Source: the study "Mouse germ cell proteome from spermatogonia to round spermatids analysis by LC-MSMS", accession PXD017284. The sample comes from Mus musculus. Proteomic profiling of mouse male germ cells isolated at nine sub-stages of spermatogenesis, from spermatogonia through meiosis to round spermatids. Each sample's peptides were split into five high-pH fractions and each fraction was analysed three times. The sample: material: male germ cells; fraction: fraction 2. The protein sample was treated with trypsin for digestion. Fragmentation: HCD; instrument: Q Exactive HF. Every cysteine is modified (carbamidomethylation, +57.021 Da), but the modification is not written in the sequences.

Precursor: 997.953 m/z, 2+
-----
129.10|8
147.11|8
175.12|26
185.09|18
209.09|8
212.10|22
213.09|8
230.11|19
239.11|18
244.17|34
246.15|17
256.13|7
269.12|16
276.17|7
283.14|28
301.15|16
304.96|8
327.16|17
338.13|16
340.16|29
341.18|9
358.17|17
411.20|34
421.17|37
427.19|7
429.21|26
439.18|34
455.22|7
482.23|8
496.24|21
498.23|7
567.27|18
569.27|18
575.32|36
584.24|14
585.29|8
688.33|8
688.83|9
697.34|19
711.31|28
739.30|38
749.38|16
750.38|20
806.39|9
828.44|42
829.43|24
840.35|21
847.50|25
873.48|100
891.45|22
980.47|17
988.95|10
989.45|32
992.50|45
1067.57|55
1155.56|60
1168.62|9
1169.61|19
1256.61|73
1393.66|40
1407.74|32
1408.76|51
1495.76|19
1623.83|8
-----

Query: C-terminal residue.
Arginine (R).

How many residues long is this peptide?
Peptide length = 17 residues.

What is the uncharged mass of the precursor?
Multiplying (m/z − 1.00728) by 2 gives a neutral mass of 1993.891 Da.

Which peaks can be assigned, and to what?
ion	m/z
y1	175.12
b2	209.09
y2	276.17
b3	338.13
b4-H2O	421.17
b4	439.18
y10-H2O²⁺	569.27
y5	575.32
b5-H2O	584.24
y12-H2O²⁺	688.33
y12-NH3²⁺	688.83
y12²⁺	697.34
a6	711.31
b6	739.30
b7	840.35
y8	891.45
precursor-H2O²⁺	988.95
precursor-NH3²⁺	989.45
y9	992.50
y10	1155.56
y11	1256.61
y12	1393.66

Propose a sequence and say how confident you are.
[-17.0265]-QPETYHTYTTNTPTTTR
Est. probability: 99%

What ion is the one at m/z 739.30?
Ion b6 is the peak at m/z 739.30: the first 6 residues (QPETYH), charge 1+.

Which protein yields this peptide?
Host cell factor 1 (Hcfc1, Q61191), residues 1232 to 1248.

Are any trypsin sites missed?
None present.